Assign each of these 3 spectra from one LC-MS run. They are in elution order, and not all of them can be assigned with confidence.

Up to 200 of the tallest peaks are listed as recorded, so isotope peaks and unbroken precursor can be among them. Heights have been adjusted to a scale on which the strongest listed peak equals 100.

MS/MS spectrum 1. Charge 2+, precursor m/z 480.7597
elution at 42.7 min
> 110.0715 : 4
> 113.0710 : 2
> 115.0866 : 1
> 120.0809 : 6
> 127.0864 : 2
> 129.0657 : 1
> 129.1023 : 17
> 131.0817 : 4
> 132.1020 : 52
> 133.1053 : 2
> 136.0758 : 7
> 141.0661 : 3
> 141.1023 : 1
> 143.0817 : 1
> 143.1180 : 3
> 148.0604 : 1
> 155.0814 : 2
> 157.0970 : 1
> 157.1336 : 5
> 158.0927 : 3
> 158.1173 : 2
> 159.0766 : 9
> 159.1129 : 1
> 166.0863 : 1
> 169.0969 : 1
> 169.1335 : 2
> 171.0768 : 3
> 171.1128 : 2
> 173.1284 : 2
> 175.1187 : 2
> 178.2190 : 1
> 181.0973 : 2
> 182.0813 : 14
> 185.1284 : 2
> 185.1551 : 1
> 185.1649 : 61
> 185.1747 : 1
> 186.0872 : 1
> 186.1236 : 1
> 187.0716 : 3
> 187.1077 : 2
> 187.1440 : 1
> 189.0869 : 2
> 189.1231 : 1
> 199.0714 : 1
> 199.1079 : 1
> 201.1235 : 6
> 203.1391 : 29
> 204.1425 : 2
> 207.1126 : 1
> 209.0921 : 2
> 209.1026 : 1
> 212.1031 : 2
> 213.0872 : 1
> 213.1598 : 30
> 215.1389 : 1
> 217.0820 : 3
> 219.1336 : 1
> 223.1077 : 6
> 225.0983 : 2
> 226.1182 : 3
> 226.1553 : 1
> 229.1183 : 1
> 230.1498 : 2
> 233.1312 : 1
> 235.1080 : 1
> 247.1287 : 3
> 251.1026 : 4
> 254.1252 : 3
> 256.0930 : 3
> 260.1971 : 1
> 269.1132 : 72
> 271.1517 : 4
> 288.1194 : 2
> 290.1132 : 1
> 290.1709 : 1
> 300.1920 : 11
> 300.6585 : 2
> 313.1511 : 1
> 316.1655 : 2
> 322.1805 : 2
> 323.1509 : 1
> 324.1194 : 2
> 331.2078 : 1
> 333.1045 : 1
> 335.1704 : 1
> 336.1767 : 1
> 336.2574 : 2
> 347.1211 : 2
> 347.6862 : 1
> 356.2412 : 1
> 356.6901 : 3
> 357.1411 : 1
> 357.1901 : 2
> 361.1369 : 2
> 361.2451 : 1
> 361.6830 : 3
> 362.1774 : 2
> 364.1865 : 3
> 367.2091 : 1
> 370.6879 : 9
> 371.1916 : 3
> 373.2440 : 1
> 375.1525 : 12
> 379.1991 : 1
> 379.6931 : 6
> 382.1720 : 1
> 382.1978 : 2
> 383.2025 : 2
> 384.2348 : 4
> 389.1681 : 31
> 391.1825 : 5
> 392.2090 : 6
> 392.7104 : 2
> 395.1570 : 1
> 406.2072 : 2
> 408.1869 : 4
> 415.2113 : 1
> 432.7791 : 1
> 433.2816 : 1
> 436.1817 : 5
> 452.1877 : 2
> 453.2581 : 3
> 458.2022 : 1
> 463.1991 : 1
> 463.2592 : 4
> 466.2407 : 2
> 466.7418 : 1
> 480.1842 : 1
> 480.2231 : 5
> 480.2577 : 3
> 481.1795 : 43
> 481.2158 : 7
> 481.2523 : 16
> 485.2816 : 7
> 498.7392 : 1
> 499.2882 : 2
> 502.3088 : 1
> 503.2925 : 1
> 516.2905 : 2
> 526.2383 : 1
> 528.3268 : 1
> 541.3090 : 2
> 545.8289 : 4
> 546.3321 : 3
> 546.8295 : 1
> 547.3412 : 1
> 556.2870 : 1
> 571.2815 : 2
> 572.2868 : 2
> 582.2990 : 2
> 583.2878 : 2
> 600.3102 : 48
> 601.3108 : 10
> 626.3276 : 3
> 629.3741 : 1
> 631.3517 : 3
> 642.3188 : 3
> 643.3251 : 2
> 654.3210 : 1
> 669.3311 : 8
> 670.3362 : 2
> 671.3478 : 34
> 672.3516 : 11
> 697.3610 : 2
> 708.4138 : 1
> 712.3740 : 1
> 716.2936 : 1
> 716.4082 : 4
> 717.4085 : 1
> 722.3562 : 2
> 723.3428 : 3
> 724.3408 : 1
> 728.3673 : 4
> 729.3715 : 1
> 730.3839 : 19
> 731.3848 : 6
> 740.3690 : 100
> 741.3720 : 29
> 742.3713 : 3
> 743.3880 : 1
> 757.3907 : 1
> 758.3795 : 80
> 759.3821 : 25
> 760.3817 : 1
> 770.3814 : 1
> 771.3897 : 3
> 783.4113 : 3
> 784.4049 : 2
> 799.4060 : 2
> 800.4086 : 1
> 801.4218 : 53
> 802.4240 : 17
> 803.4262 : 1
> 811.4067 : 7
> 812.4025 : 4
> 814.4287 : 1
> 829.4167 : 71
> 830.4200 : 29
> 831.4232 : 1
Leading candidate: NRITDASAL, probability 0.99
PTMs: none
Chemical formula: C39H69N13O15
Bond coverage: 7 of 8
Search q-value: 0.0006
Source protein: Exportin-6 (XPO6, Q96QU8)
Protein positions: 704-712
Residues the ladder does not order: N1-R2
Fragment matches:
| m/z | ion |
|---|---|
| 131.08 | AS-CO internal |
| 132.10 | y1 |
| 133.11 | y1 isotope |
| 141.07 | AS-H2O internal |
| 159.08 | AS internal |
| 185.13 | y2-H2O |
| 187.07 | DA internal |
| 187.14 | IT-CO internal |
| 189.09 | TD-CO internal |
| 199.07 | TD-H2O internal |
| 203.14 | y2 |
| 204.14 | y2 isotope |
| 215.14 | IT internal |
| 217.08 | TD internal |
| 254.13 | b2-NH3 |
| 271.15 | b2 |
| 288.12 | TDA internal |
| 290.17 | y3 |
| 300.66 | b5^2+ |
| 336.18 | b6^2+ |
| 356.24 | a3 |
| 367.21 | b3-NH3 |
| 370.69 | b7-H2O^2+ |
| 371.19 | b7-H2O^2+ isotope |
| 375.15 | TDAS internal |
| 379.69 | b7^2+ |
| 384.23 | b3 |
| 406.21 | b8-H2O^2+ |
| 415.21 | b8^2+ |
| 485.28 | b4 |
| 582.30 | b5-H2O |
| 583.29 | b5-NH3 |
| 600.31 | b5 |
| 601.31 | b5 isotope |
| 654.32 | b6-NH3 |
| 671.35 | b6 |
| 672.35 | b6 isotope |
| 730.38 | a7 |
| 731.38 | a7 isotope |
| 740.37 | b7-H2O |
| 741.37 | b7-H2O isotope |
| 742.37 | b7-H2O 2nd isotope |
| 758.38 | b7 |
| 759.38 | b7 isotope |
| 760.38 | b7 2nd isotope |
| 801.42 | a8 |
| 802.42 | a8 isotope |
| 803.43 | a8 2nd isotope |
| 811.41 | b8-H2O |
| 829.42 | b8 |
| 830.42 | b8 isotope |
| 831.42 | b8 2nd isotope |

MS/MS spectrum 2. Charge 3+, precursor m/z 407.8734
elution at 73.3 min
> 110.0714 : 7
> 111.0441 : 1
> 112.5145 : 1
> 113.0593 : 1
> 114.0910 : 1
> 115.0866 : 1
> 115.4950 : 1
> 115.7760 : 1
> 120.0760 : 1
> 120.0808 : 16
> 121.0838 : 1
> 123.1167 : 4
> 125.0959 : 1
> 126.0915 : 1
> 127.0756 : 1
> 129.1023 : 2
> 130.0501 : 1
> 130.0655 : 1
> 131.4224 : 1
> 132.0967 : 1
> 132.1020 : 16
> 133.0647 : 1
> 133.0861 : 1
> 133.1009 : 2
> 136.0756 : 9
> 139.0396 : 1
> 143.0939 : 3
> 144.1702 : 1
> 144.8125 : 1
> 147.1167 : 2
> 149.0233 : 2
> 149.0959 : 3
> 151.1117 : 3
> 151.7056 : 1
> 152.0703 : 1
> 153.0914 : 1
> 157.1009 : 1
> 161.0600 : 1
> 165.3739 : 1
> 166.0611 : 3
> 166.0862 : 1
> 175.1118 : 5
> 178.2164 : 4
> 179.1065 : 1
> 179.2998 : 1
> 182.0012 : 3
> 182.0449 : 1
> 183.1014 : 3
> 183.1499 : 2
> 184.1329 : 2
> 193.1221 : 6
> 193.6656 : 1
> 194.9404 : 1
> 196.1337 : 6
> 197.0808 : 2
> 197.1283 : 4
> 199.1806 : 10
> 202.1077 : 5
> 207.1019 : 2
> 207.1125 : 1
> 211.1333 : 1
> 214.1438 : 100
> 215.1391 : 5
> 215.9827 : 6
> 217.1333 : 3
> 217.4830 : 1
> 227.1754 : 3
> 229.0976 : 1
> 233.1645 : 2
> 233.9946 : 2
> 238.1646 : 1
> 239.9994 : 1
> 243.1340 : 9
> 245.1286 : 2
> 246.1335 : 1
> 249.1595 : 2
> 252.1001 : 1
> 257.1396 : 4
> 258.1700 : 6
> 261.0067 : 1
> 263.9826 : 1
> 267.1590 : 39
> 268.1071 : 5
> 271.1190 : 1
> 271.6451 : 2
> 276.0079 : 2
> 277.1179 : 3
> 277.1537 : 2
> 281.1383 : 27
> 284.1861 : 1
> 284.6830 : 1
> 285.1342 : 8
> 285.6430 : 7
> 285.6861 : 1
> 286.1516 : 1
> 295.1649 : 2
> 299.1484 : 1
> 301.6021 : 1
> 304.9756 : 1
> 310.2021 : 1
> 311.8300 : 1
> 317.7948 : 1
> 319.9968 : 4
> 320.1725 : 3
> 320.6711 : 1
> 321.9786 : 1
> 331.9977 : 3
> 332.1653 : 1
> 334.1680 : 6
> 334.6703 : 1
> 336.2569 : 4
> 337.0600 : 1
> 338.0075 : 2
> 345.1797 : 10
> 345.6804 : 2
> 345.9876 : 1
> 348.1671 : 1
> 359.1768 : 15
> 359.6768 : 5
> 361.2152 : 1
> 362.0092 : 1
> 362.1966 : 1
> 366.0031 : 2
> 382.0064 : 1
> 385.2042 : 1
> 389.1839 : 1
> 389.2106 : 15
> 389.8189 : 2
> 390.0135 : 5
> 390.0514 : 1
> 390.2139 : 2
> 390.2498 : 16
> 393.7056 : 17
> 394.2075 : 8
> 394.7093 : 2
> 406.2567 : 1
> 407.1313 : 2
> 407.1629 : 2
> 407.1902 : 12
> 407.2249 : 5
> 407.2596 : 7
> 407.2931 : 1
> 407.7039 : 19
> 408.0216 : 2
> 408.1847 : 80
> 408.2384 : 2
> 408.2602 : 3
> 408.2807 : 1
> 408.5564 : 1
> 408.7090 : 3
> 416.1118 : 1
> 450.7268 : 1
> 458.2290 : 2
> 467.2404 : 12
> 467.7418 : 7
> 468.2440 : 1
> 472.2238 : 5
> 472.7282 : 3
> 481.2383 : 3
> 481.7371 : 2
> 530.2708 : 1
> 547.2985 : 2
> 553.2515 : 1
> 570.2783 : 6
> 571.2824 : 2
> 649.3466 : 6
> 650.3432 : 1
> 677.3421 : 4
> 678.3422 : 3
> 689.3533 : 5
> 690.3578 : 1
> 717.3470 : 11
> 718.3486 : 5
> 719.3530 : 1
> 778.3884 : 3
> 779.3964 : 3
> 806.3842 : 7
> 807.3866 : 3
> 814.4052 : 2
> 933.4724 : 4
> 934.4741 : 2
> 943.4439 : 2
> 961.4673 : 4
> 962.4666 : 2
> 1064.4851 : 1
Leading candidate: FHERFPFEL, probability 0.65; else FHERFPFEI, probability 0.35
The I/L forms fit the peaks equally well.
Fragment matches, assuming the first:
| m/z | ion |
|---|---|
| 110.07 | H immonium |
| 114.09 | y1-H2O |
| 120.08 | F immonium |
| 121.08 | F immonium isotope |
| 132.10 | y1 |
| 243.13 | y2-H2O |
| 257.14 | a2 |
| 285.13 | b2 |
| 285.64 | b4^2+ |
| 359.18 | b5^2+ |
| 359.68 | b5^2+ isotope |
| 481.24 | b7^2+ |
| 481.74 | b7^2+ isotope |
| 530.27 | ERFP internal |
| 553.25 | b4-NH3 |
| 570.28 | b4 |
| 571.28 | b4 isotope |
| 689.35 | a5 |
| 690.36 | a5 isotope |
| 717.35 | b5 |
| 718.35 | b5 isotope |
| 719.35 | b5 2nd isotope |
| 814.41 | b6 |
| 933.47 | a7 |
| 934.47 | a7 isotope |
| 961.47 | b7 |
| 962.47 | b7 isotope |

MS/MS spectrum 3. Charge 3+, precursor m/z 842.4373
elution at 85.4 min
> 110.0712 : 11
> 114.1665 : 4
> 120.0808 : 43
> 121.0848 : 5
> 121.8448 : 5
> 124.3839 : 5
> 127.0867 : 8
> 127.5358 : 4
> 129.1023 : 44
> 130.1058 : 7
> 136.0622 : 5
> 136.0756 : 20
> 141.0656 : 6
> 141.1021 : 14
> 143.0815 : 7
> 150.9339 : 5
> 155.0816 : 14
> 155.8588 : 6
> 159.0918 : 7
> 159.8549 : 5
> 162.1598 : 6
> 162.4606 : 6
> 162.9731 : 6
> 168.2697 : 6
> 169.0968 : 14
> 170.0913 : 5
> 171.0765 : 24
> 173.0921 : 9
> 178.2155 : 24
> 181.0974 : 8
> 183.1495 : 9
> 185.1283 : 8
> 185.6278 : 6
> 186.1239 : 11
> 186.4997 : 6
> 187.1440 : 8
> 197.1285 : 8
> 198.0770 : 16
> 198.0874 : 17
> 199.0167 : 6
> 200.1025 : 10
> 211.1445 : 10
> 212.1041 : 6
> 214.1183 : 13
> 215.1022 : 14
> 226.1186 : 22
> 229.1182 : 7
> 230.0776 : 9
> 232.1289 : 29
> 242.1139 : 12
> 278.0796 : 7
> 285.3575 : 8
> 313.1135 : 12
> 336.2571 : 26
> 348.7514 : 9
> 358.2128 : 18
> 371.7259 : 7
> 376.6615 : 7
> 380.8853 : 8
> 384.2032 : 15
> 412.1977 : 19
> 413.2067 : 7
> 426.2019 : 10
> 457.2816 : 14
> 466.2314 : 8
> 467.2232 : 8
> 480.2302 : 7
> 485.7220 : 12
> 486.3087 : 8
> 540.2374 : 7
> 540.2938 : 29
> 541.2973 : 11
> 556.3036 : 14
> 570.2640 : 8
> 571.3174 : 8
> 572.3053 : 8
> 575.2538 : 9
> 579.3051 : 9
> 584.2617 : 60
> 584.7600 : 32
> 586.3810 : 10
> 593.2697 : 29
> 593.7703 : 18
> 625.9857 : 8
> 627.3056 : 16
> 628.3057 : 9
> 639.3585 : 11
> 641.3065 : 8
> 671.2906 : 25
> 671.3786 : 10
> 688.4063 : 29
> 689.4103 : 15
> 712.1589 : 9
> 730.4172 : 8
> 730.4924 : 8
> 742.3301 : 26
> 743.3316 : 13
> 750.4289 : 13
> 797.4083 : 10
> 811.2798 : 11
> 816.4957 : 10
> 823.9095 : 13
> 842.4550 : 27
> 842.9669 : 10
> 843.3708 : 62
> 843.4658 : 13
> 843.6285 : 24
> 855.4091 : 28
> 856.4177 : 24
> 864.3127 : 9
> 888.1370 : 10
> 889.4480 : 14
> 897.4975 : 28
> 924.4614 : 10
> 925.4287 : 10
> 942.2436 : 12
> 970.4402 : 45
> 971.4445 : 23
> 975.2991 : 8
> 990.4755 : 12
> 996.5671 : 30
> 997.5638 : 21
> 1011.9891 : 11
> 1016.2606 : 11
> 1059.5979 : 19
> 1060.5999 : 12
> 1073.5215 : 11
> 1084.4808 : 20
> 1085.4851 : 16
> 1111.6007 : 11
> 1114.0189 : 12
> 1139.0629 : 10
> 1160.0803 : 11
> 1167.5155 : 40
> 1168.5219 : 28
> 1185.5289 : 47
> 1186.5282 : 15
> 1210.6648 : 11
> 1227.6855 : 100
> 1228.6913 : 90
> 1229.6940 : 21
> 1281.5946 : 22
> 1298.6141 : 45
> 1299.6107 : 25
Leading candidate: AQNHGYALDNTLPAGWKPLFVNV, probability 0.99
PTMs: none
Chemical formula: C117H173N31O32
Bond coverage: 12 of 22
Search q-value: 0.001
Source protein: Carbamoyl-phosphate synthase [ammonia], mitochondrial (CPS1, P31327)
Protein positions: 334-356
Residues the ladder does not order: A1-Q2, N3-Y6, P13-A14, G15-W16, P18-V21, N22-V23
Fragment matches:
| m/z | ion |
|---|---|
| 110.07 | H immonium |
| 120.08 | F immonium |
| 121.08 | F immonium isotope |
| 136.08 | Y immonium |
| 141.10 | PA-CO internal |
| 159.09 | W immonium |
| 169.10 | PA internal |
| 183.15 | LP-CO internal |
| 185.13 | AL internal |
| 200.10 | b2 |
| 211.14 | LP internal |
| 214.12 | y2-H2O |
| 215.10 | y2-NH3 |
| 226.12 | PAG internal |
| 229.12 | LD internal |
| 230.08 | DN internal |
| 232.13 | y2 |
| 358.21 | PLF internal |
| 412.20 | PAGW internal |
| 457.28 | PLFV internal |
| 485.72 | b9^2+ |
| 486.31 | KPLF internal |
| 540.29 | PAGWK internal |
| 541.30 | PAGWK internal isotope |
| 584.26 | b11-H2O^2+ |
| 584.76 | b11-H2O^2+ isotope |
| 593.27 | b11^2+ |
| 593.77 | b11^2+ isotope |
| 671.29 | b6 |
| 671.38 | y6-NH3 |
| 688.41 | y6 |
| 689.41 | y6 isotope |
| 742.33 | b7 |
| 743.33 | b7 isotope |
| 816.50 | y7 |
| 855.41 | b8 |
| 856.42 | b8 isotope |
| 970.44 | b9 |
| 971.44 | b9 isotope |
| 1059.60 | y9 |
| 1060.60 | y9 isotope |
| 1084.48 | b10 |
| 1085.49 | b10 isotope |
| 1139.06 | b21-NH3^2+ |
| 1167.52 | b11-H2O |
| 1168.52 | b11-H2O isotope |
| 1185.53 | b11 |
| 1186.53 | b11 isotope |
| 1210.66 | y11-NH3 |
| 1227.69 | y11 |
| 1228.69 | y11 isotope |
| 1229.69 | y11 2nd isotope |
| 1281.59 | b12-NH3 |
| 1298.61 | b12 |
| 1299.61 | b12 isotope |

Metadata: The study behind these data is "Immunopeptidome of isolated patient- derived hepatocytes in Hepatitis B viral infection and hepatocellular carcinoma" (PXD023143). Sample source (organism): Homo sapiens. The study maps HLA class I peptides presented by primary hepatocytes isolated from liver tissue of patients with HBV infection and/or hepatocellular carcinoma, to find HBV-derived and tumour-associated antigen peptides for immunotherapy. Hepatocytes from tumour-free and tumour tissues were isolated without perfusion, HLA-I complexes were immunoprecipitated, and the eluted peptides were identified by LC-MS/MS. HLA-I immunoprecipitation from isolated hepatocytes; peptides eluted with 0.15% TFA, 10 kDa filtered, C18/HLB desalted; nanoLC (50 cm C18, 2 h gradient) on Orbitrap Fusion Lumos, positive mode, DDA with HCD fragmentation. Sample details: extract: HLA-I bound peptides (immunoprecipitation). Take into account that no protease digestion was applied to these peptides. The measurements used Orbitrap Fusion Lumos as the mass spectrometer and HCD for fragmentation.